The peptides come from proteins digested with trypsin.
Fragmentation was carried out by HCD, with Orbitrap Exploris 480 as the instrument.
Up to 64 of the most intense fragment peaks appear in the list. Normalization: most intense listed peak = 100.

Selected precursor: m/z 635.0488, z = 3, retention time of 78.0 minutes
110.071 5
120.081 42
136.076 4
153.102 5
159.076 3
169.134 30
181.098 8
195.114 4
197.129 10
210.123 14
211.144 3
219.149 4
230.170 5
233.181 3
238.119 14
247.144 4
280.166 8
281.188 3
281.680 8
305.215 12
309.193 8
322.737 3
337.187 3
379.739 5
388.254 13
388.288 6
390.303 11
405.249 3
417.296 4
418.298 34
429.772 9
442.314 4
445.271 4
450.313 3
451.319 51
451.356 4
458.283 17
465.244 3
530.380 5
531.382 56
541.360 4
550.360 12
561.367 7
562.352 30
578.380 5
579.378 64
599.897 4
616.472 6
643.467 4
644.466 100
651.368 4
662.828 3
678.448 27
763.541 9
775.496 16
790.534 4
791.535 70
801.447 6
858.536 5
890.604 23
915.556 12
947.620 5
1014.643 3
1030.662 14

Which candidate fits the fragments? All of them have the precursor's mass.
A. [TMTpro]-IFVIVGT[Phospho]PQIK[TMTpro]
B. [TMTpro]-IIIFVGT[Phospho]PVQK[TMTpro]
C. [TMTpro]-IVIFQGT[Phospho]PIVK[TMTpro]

B

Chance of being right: 99%
Fragment ions: 644.47: b(3), 791.54: b(4), 579.38: y(2), 531.38: b(2), 451.32: y(1), 120.08: Imm-F, 418.30: b(1), 562.35: y(2)-NH3, 169.13: PV-CO internal, 678.45: y(3), 890.60: b(5), 458.28: y(6)-H3PO4++, 775.50: y(4), 1030.66: b(7)-H3PO4, 388.25: y(4)++, 305.22: intact tag, 915.56: y(6)-H3PO4, 390.30: a(1), 197.13: PV internal, 763.54: a(4), 429.77: y(5)-H3PO4++, 281.68: y(2)-NH3++, 561.37: y(2)-H2O, 616.47: a(3), 947.62: b(6), 379.74: y(4)-NH3++, 858.54: y(5)-H3PO4, 219.15: FV-CO internal, 247.14: FV internal